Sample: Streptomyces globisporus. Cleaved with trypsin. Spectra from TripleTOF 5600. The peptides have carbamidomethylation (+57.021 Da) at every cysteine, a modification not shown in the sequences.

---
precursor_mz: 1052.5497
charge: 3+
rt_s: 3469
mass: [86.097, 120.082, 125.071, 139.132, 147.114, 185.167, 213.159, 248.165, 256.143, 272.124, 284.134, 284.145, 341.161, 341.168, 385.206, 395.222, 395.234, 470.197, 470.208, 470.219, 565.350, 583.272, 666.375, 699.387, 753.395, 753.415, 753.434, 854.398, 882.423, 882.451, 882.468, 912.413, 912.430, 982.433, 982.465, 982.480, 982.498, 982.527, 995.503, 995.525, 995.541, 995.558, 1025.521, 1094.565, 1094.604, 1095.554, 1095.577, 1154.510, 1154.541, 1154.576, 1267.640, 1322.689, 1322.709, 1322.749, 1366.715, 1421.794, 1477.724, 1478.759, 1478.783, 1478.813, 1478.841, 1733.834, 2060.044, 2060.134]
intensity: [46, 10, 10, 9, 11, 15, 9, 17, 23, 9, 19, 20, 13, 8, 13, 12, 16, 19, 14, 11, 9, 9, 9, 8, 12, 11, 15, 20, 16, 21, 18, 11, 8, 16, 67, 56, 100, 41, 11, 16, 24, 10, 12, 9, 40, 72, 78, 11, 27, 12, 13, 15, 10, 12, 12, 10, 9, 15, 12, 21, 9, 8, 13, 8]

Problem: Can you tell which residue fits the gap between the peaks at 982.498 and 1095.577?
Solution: Observed 113.079, residue mass 113.084, matched to leucine or isoleucine (L/I).

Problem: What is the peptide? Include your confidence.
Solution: VLSERNPADIPWGELGVDIVIESTGIFTK
Confidence in the match: very strong

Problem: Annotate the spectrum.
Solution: 86.097 (L/I immonium); 120.082 (F immonium); 147.114 (y1+); 185.167 (a2+); 213.159 (b2+); 248.165 (y2+); 272.124 (int. GVD); 341.161 (int. PWG); 385.206 (int. LGVD); 395.234 (y3+); 666.375 (y6+); 699.387 (b6+); 753.415 (y7+); 882.451 (y8+); 982.498 (b9+); 982.527 (y18++); 995.541 (y9+); 1094.604 (y10+); 1095.577 (b10+); 1322.709 (y12+); 1421.794 (y13+); 1478.813 (y14+)

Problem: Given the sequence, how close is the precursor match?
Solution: Theory gives m/z 1052.5590; the error is then -8.8 ppm.

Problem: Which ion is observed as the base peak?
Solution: m/z 982.498 is labelled b9+, which refers to the first 9 residues (VLSERNPAD), charge 1+.